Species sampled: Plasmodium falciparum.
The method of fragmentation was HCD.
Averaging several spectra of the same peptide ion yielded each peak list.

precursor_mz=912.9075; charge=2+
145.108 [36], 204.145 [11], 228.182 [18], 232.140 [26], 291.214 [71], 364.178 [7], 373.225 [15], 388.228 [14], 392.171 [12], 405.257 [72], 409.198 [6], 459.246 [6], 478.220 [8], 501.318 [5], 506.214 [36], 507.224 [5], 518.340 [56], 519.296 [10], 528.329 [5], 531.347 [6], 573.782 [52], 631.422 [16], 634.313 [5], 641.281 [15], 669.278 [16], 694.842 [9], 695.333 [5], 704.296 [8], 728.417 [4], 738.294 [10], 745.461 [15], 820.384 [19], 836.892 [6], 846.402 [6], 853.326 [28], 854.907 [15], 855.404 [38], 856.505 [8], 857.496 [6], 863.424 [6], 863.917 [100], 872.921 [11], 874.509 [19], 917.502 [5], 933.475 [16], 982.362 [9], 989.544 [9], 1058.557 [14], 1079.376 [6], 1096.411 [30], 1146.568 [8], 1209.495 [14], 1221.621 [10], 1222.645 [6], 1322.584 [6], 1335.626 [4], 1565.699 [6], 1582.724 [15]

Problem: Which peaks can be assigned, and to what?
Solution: 145.108 whole tag; 204.145 a1; 232.140 b1; 291.214 y1; 364.178 a2; 388.228 y2-NH3; 392.171 b2; 405.257 y2; 478.220 a3; 501.318 y3-NH3; 506.214 b3; 507.224 b3 13C; 518.340 y3; 631.422 y4; 641.281 a4; 669.278 b4; 738.294 b5-H3PO4; 745.461 y5; 853.326 b6-H3PO4; 856.505 y6-H2O; 857.496 y6-H2O 13C; 863.917 p-H3PO4++; 874.509 y6; 982.362 b7-H3PO4; 989.544 y7; 1058.557 y8-H3PO4; 1096.411 b8-H3PO4; 1209.495 b9-H3PO4; 1221.621 y9-H3PO4; 1322.584 b10-H3PO4

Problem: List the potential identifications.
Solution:
1. (+144.10)-SC(+57.02)NYS(+79.97)DENILNK(+144.10) (prob. 0.99)